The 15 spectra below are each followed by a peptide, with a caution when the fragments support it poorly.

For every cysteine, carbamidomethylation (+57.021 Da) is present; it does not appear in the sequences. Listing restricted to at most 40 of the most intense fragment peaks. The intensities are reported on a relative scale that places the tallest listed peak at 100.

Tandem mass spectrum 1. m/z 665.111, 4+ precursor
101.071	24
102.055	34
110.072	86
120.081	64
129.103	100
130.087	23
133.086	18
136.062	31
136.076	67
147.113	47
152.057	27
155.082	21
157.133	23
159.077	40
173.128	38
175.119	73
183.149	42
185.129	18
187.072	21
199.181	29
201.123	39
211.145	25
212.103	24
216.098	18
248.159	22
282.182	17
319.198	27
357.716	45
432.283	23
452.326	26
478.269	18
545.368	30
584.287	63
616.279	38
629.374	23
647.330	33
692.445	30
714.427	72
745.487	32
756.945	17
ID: ISPS(+79.97)IKPLLPGGSAGAEDAASILLATK - 55%; alternatively ISPSIKPLLPGGS(+79.97)AGAEDAASILLATK - 15%; alternatively IS(+79.97)PSIKPLLPGGSAGAEDAASILLATK - 15%
Too few site-determining ions to place the modification firmly.
Protein: Phosphorus acquisition-controlling protein (nuc-1, P20824)
Organism: Neurospora crassa
Peak assignments for the first candidate:
- Imm-E, 102.055
- y1-H2O+, 129.103
- y1-NH3+, 130.087
- y1+, 147.113
- a2+, 173.128
- b2+, 201.123
- y2+, 248.159
- y3+, 319.198
- y4+, 432.283
- y5+, 545.368
- y7+, 745.487

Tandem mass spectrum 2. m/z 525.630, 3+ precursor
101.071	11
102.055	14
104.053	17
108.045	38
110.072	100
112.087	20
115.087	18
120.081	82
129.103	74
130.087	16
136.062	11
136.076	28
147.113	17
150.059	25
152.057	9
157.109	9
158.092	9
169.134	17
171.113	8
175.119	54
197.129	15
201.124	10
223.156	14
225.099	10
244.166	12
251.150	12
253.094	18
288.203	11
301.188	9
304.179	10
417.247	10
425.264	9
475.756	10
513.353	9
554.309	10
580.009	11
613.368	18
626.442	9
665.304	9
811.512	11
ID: VKS(+79.97)AANIGQLLRPK - 90%
Calculated mass: 1573.8705 Da
Matched intensity: 22%
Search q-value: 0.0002
Protein: Formin GTPase-binding domain-containing protein (NCU05987, Q7S209)
Organism: Neurospora crassa
Peak assignments:
- Imm-Q, 101.071
- Imm-R-NH3, 112.087
- y1-H2O+, 129.103
- y1-NH3+, 130.087
- y1+, 147.113
- y2+, 244.166
- y4+, 513.353
- y5+, 626.442
- y7+, 811.512

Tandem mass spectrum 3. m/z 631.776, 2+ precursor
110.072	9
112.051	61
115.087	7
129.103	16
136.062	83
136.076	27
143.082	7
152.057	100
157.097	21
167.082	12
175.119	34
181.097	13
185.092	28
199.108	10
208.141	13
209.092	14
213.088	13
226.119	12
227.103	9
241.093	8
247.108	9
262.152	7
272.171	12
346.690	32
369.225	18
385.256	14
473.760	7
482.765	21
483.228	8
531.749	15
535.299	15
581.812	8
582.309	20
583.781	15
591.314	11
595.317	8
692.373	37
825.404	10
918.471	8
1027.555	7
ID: YT(+79.97)PEPPEPPR - 99%
Calculated mass: 1261.5380 Da
Matched intensity: 24%
Protein: SUN domain-containing protein (NCU04440, Q7RZ34)
Organism: Neurospora crassa
Peak assignments:
- Imm-Y, 136.076
- y1+, 175.119
- b2-H3PO4+, 247.108
- y2+, 272.171
- y6++, 346.690
- y3+, 369.225
- y5+, 595.317
- y6+, 692.373
- y8+, 918.471

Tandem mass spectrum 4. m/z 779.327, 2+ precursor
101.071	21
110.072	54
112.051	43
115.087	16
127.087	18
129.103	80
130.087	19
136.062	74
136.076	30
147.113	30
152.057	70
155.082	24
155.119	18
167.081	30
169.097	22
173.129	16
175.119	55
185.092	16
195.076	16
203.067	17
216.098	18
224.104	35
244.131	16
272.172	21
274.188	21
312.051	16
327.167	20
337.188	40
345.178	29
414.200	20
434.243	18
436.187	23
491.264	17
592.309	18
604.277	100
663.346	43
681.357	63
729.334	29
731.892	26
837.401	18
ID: S(+79.97)ITEQDSIPACEK - 45%; alternatively SITEQDS(+79.97)IPACEK - 25%; alternatively SIT(+79.97)EQDSIPACEK - 15%
Too few site-determining ions to place the modification firmly.
Protein: Pre-mRNA-splicing factor isy1 (msp-7, Q7SHY8)
Organism: Neurospora crassa
Peak assignments for the first candidate:
- Imm-Q, 101.071
- y1-H2O+, 129.103
- y1-NH3+, 130.087
- y1+, 147.113
- y3+, 436.187
- y5+, 604.277

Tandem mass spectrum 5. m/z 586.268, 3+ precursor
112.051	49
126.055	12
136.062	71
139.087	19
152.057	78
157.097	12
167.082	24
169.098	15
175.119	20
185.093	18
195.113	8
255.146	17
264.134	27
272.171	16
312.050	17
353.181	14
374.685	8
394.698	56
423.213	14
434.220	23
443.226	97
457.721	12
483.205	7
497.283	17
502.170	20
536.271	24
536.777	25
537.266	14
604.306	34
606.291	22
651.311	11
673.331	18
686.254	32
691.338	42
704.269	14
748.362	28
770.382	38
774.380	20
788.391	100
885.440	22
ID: APS(+79.97)PSPSPAPPSGSSTPR - 40%; alternatively APSPS(+79.97)PSPAPPSGSSTPR - 35%; alternatively APSPSPS(+79.97)PAPPSGSSTPR - 10%
Too few site-determining ions to place the modification firmly.
Protein: DnaJ domain-containing protein (NCU06052, Q7S4Z8)
Organism: Neurospora crassa
Peak assignments for the first candidate:
- int. PS-CO, 157.097
- int. PS-H2O, 167.082
- b2+, 169.098
- y1+, 175.119
- int. PS, 185.093
- int. PP, 195.113
- y2-NH3+, 255.146
- y2+, 272.171
- int. PSPA, 353.181
- y8++, 394.698
- y9-H2O++, 434.220
- y9++, 443.226
- b5-H2O+, 502.170
- int. PSPSPA, 537.266
- y6+, 604.306
- b7-H3PO4+, 606.291
- y7-H2O+, 673.331
- b7-H2O+, 686.254
- y7+, 691.338
- b7+, 704.269
- y8-H2O+, 770.382
- b9-H3PO4+, 774.380
- y8+, 788.391
- y9+, 885.440

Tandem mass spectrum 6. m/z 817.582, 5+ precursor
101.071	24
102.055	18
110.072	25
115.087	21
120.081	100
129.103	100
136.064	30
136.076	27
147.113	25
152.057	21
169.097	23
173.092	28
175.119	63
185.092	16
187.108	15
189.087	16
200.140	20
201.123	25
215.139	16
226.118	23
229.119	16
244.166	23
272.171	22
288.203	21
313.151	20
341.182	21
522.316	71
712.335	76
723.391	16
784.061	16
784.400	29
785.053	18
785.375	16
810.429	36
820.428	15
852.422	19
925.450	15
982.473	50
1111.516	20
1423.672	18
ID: AKQGTES(+79.97)PALATSSTPDKPASLAAGNEPSQEGDSSNPHIR - 75%; alternatively AKQGT(+79.97)ESPALATSSTPDKPASLAAGNEPSQEGDSSNPHIR - 10%
Too few site-determining ions to place the modification firmly.
Protein: YAG7-like dimerisation domain-containing protein (NCU03399, Q7RY12)
Organism: Neurospora crassa
Peak assignments for the first candidate:
- Imm-Q, 101.071
- Imm-E, 102.055
- Imm-H, 110.072
- y1+, 175.119
- b2+, 200.140
- y2+, 288.203
- int. PSQ, 313.151
- int. PDK, 341.182
- y4+, 522.316
- y13++, 712.335
- y6+, 723.391
- y7+, 810.429
- b9-H3PO4+, 852.422
- y8+, 925.450
- y9+, 982.473
- y10+, 1111.516
- y13+, 1423.672

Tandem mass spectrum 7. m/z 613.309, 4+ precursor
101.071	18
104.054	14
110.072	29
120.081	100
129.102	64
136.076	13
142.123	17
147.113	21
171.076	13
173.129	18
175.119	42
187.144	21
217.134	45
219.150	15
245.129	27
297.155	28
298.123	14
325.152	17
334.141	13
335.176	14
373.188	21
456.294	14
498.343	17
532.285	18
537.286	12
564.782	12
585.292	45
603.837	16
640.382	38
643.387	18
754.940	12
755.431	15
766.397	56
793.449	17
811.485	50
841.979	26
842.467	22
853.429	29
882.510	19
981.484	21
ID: LTGTS(+79.97)PMSSPIRPGYGKPSPLAR - 35%; alternatively LT(+79.97)GTSPMSSPIRPGYGKPSPLAR - 15%; alternatively LTGT(+79.97)SPMSSPIRPGYGKPSPLAR - 5%
Too few site-determining ions to place the modification firmly.
Peak assignments for the first candidate:
- Imm-M, 104.054
- Imm-Y, 136.076
- y1+, 175.119
- a2+, 187.144
- y4+, 456.294
- y6+, 640.382
- y14++, 754.940
- y16++, 841.979

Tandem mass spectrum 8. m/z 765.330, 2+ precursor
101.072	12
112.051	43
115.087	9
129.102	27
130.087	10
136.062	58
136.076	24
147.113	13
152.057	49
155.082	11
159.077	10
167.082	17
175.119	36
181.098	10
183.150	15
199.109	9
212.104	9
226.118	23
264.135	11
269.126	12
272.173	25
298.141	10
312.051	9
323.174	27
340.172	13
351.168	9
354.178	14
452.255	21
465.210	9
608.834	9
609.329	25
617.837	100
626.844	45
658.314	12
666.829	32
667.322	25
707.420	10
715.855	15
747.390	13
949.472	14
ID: QGT(+79.97)VDPEAEAAYAK - 90%
Calculated mass: 1528.6447 Da
Matched intensity: 16%
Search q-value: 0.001
Protein: non-specific serine/threonine protein kinase (stk-16, V5IQZ8)
Organism: Neurospora crassa
Peak assignments:
- a1+, 101.072
- y1-H2O+, 129.102
- y1-NH3+, 130.087
- Imm-Y, 136.076
- y1+, 147.113
- b3-H3PO4+, 269.126
- y4+, 452.255
- y9+, 949.472

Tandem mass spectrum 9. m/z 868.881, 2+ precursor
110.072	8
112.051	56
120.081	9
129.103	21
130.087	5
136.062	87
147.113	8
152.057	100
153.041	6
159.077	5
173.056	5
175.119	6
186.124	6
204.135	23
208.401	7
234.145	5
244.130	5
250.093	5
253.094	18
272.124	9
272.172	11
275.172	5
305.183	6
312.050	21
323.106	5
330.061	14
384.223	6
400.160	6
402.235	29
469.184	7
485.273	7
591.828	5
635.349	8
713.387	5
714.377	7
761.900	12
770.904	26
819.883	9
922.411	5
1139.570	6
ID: DGVSGTIS(+79.97)KGTAT(+79.97)PTGK - 35%; alternatively DGVSGT(+79.97)ISKGTAT(+79.97)PTGK - 30%; alternatively DGVS(+79.97)GTISKGTAT(+79.97)PTGK - 25%
Too few site-determining ions to place the modification firmly.
Protein: Uncharacterized protein (NCU04363, Q7RWR7)
Organism: Neurospora crassa
Peak assignments for the first candidate:
- y1-H2O+, 129.103
- y1-NH3+, 130.087
- y1+, 147.113
- b2+, 173.056
- y2-H2O+, 186.124
- y2+, 204.135
- a3+, 244.130
- b3+, 272.124
- y3+, 305.183
- y4-H2O+, 384.223
- y4+, 402.235
- y5-H3PO4+, 485.273
- y8-H3PO4+, 714.377

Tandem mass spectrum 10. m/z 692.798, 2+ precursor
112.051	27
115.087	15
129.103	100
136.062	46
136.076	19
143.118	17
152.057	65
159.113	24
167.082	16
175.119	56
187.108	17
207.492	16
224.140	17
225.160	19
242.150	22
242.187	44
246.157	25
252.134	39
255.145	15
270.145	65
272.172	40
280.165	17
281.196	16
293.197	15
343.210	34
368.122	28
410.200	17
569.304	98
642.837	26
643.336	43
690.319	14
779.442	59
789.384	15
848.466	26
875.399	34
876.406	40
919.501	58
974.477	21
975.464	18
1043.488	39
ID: S(+79.97)SLAS(+79.97)PLPEAPR - 50%; alternatively SS(+79.97)LAS(+79.97)PLPEAPR - 50%
Too few site-determining ions to place the modification firmly.
Protein: Fungal specific transcription factor domain-containing protein (NCU01478, Q7RXV3)
Organism: Neurospora crassa
Peak assignments for the first candidate:
- y1+, 175.119
- y2-NH3+, 255.145
- b3-H3PO4+, 270.145
- y2+, 272.172
- y3+, 343.210
- b3+, 368.122
- y5+, 569.304
- y7+, 779.442
- y8-H3PO4+, 848.466
- y9-H3PO4+, 919.501

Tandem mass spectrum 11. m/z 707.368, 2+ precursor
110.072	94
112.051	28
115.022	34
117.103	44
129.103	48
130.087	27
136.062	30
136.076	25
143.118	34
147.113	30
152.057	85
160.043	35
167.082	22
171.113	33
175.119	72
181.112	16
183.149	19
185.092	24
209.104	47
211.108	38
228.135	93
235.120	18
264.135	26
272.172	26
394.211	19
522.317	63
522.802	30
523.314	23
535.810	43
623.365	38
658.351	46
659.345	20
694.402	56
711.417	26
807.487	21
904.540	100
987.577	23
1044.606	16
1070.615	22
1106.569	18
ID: VQTT(+79.97)PLATPHLR - 95%
Calculated mass: 1412.7177 Da
Matched intensity: 39%
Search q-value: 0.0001
Protein: Uncharacterized protein (NCU07192, Q1K5V2)
Organism: Neurospora crassa
Peak assignments:
- Imm-H, 110.072
- y1+, 175.119
- b2-NH3+, 211.108
- b2+, 228.135
- y4+, 522.317
- y5+, 623.365
- y6+, 694.402
- y7+, 807.487
- y8+, 904.540
- y9-H3PO4+, 987.577

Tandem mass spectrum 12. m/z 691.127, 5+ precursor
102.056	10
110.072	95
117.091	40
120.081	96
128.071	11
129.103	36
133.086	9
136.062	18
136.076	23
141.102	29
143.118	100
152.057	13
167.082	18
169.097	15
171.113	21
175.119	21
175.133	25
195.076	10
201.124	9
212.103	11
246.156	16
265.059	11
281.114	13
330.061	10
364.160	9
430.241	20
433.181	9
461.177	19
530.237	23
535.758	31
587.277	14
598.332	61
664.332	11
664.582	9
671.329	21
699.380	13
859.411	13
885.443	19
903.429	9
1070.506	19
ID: GIPS(+79.97)PEHPPTIVESGLSHELSHPNCTPAPGTR - 55%; alternatively GIPSPEHPPTIVES(+79.97)GLSHELSHPNCTPAPGTR - 10%; alternatively GIPSPEHPPTIVESGLS(+79.97)HELSHPNCTPAPGTR - 10%; alternatively GIPSPEHPPT(+79.97)IVESGLSHELSHPNCTPAPGTR - 5%
Too few site-determining ions to place the modification firmly.
Peak assignments for the first candidate:
- Imm-E, 102.056
- Imm-H, 110.072
- int. PA-CO, 141.102
- a2+, 143.118
- int. PA, 169.097
- b2+, 171.113
- y1+, 175.119
- int. LS, 201.124
- int. PN, 212.103
- int. PS(+79.97), 265.059
- int. PEH, 364.160
- y4+, 430.241
- y10++, 535.758
- y6+, 598.332
- y7+, 699.380
- y8+, 859.411
- y25+++, 885.443
- y10+, 1070.506

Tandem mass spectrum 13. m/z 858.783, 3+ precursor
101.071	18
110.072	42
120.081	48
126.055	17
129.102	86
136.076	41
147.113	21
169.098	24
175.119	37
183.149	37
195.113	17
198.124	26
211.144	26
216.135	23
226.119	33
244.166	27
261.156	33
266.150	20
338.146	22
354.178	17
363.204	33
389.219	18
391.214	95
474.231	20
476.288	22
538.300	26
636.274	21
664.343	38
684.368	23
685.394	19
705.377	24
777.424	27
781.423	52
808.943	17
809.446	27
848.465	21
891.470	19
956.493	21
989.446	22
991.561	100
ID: KSNSVQS(+79.97)LPSPPPAIPLPPLPSDR - 35%; alternatively KSNSVQSLPS(+79.97)PPPAIPLPPLPSDR - 30%; alternatively KSNS(+79.97)VQSLPSPPPAIPLPPLPSDR - 15%; alternatively KS(+79.97)NSVQSLPSPPPAIPLPPLPSDR - 5%
Too few site-determining ions to place the modification firmly.
Protein: Kinesin (NCU06832, V5IR03)
Organism: Neurospora crassa
Peak assignments for the first candidate:
- Imm-Q, 101.071
- y1+, 175.119
- b2-H2O+, 198.124
- b2+, 216.135
- int. PPA, 266.150
- int. PPPA, 363.204
- y7++, 391.214
- y4+, 474.231
- int. PPPAI, 476.288
- y6+, 684.368
- y13++, 685.394
- y7+, 781.423
- b17-H3PO4++, 848.465
- y9+, 991.561

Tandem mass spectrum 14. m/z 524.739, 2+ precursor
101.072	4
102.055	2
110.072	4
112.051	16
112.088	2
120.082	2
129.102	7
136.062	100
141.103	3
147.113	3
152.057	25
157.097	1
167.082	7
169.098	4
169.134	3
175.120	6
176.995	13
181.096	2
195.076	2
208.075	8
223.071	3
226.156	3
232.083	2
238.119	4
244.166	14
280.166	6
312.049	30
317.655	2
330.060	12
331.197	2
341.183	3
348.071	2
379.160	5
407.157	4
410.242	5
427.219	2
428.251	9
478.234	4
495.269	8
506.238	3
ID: QES(+79.97)PVPSPK - 90%
Calculated mass: 1047.4638 Da
Matched intensity: 15%
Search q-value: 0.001
Protein: Sister chromatid cohesion protein (NCU05250, Q7S893)
Organism: Neurospora crassa
Peak assignments:
- a1+, 101.072
- Imm-E, 102.055
- y1-H2O+, 129.102
- y1+, 147.113
- y2-H2O+, 226.156
- y2+, 244.166
- y3+, 331.197
- y4-H2O+, 410.242
- y4+, 428.251

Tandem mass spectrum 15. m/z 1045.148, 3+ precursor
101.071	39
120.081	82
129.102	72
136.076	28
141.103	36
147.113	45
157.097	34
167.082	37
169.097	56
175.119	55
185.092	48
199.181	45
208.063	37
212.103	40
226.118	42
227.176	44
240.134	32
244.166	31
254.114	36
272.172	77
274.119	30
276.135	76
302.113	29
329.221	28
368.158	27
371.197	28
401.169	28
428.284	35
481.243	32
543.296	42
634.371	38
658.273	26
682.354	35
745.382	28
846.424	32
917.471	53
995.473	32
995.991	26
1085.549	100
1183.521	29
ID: LIFQVCGVSSPSPSSESSTPAATSDDVS(+79.97)IK - 85%
Calculated mass: 3132.4210 Da
Matched intensity: 41%
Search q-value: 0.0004
Protein: CRAL/TRIO domain-containing protein (NCU06877, V5IM77)
Organism: Neurospora crassa
Peak assignments:
- Imm-Q, 101.071
- Imm-F, 120.081
- y1-H2O+, 129.102
- y1+, 147.113
- a2+, 199.181
- b2+, 227.176
- int. PAA, 240.134
- y3-H3PO4+, 329.221
- int. PSSE, 401.169
- y4-H3PO4+, 428.284
- y7-H3PO4+, 745.382
- y8-H3PO4+, 846.424
- y9-H3PO4+, 917.471
- y11-H3PO4+, 1085.549
- y11+, 1183.521

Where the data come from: The sample analysed here came from Neurospora crassa. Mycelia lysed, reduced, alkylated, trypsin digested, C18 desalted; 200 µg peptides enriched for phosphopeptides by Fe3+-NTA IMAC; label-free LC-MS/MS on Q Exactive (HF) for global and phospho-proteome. The sample was digested using trypsin.